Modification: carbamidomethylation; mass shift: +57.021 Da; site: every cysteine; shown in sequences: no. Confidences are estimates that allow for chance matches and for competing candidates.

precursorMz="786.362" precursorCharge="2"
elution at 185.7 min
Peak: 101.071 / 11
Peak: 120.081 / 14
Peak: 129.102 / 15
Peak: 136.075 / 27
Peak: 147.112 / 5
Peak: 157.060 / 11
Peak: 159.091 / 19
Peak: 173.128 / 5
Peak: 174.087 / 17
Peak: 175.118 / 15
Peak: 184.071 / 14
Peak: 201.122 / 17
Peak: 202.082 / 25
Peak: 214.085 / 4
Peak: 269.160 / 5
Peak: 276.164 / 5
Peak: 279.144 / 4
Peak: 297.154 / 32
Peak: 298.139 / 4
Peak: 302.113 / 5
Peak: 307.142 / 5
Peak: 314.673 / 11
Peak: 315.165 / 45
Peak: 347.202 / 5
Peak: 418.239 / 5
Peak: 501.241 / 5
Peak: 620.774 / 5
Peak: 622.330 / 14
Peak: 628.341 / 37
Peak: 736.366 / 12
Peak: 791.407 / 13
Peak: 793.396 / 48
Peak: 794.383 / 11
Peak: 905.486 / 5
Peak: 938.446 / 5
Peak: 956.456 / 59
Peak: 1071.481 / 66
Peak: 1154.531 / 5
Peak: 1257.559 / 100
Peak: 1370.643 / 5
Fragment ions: 120.081 (F immonium), 136.075 (Y immonium), 159.091 (W immonium), 173.128 (internal SI-CO), 174.087 (a2), 175.118 (y1), 184.071 (b2-H2O), 201.122 (internal SI), 202.082 (b2), 276.164 (y2), 297.154 (b3-H2O), 298.139 (b3-NH3), 302.113 (internal WD), 315.165 (b3), 347.202 (y3), 418.239 (y4), 501.241 (b4), 620.774 (y11-NH3++), 622.330 (y6), 736.366 (y7), 793.396 (y8), 938.446 (y9-H2O), 956.456 (y9), 1071.481 (y10), 1257.559 (y11), 1370.643 (y12)
Match: NSIWDYGNGFAATR
Probability correct: 99%
Matched intensity: 80% | Species: Homo sapiens | Observed mass: 1570.709 Da

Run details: Species: Homo sapiens. Frag. method: HCD.